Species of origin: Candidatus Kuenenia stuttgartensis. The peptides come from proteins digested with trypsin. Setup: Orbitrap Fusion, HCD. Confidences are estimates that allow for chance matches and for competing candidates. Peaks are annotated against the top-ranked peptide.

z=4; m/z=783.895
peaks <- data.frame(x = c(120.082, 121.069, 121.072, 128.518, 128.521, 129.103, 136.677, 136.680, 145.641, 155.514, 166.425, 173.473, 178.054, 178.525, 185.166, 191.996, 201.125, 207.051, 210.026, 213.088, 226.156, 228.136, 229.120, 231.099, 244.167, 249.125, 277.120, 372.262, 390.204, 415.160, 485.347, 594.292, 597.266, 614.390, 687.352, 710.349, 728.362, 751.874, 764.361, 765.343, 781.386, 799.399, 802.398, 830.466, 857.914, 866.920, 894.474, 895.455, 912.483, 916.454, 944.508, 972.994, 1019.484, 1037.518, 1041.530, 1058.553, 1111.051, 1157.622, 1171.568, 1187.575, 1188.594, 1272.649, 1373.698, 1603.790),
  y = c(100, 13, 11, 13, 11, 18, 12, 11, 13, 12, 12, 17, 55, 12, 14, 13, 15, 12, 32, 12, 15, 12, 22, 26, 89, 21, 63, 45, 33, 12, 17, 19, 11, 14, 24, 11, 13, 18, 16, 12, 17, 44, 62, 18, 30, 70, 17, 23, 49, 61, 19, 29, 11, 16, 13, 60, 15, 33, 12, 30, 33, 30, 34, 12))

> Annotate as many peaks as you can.
m/z 120.08: imm(F)
m/z 129.10: y1-18
m/z 201.13: int(SL)
m/z 213.09: int(ET-18)
m/z 226.16: y2-18
m/z 228.14: b2
m/z 229.12: int(VE)
m/z 231.10: int(ET)
m/z 244.17: y2
m/z 249.13: int(FE-28)
m/z 277.12: int(FE)
m/z 372.26: y3
m/z 390.20: int(IFE)
m/z 415.16: int(NDNA)
m/z 485.35: y4
m/z 597.27: b6-18
m/z 614.39: y5
m/z 687.35: y12^2
m/z 710.35: b7-18
m/z 728.36: b7
m/z 751.87: y13^2
m/z 781.39: b8-18
m/z 799.40: b8
m/z 802.40: y14^2
m/z 830.47: y7
m/z 857.91: y15-18^2
m/z 866.92: y15^2
m/z 894.47: b9-18
m/z 895.46: b9-17
m/z 912.48: b9
m/z 916.45: y16^2
m/z 944.51: y8
m/z 972.99: y17^2
m/z 1037.52: y18^2
m/z 1058.55: y9
m/z 1111.05: y19^2
m/z 1157.62: y10
m/z 1171.57: b11-17
m/z 1188.59: b11
m/z 1272.65: y11
m/z 1373.70: y12
m/z 1603.79: y14

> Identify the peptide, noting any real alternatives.
LNDNASLAIFELVETETDVNNSEEIKPK (firm)

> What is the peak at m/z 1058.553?
Identity of m/z 1058.553: y9 - the last 9 residues (NNSEEIKPK), charge 1+.

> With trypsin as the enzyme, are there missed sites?
No site was missed.

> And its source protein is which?
50S ribosomal protein L17 (rplQ, Q1Q167, Kuenenia stuttgartiensis), residues 155 to 182.